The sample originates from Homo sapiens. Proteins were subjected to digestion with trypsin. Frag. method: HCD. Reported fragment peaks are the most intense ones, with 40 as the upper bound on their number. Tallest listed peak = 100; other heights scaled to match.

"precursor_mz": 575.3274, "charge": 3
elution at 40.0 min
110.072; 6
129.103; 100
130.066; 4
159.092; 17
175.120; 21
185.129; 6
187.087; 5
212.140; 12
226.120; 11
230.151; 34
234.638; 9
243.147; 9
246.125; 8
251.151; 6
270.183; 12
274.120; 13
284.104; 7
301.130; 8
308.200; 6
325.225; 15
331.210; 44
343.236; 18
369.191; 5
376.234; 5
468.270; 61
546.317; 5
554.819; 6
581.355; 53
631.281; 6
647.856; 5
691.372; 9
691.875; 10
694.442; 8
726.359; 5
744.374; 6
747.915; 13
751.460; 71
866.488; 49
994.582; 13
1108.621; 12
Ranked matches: {"TKLSWNKDGILHGVR": "99%"}
Elemental formula: C77H126N24O21
Mass error: +4.3 ppm
Intensity explained: 75%
Backbone bonds with an ion: 12 of 14
Taxon: Homo sapiens
Precursor neutral mass: 1722.960 Da
Stretches of unproven order: T1-K2, G13-V14
What each peak is: 751.460 = y7, 468.270 = y4, 581.355 = y5, 866.488 = y8, 331.210 = y3, 230.151 = b2, 175.120 = y1, 343.236 = b3, 159.092 = imm(W), 325.225 = b3-H2O, 994.582 = y9, 274.120 = int(SW), 747.915 = y13++, 1108.621 = y10, 212.140 = b2-H2O, 691.875 = y12++ M+1, 234.638 = y4++, 691.372 = y12++, 243.147 = int(NK), 694.442 = y6, 246.125 = int(SW-CO), 301.130 = int(WN), 251.151 = int(LH), 110.072 = imm(H), 554.819 = y10++, 376.234 = y7++, 647.856 = y11++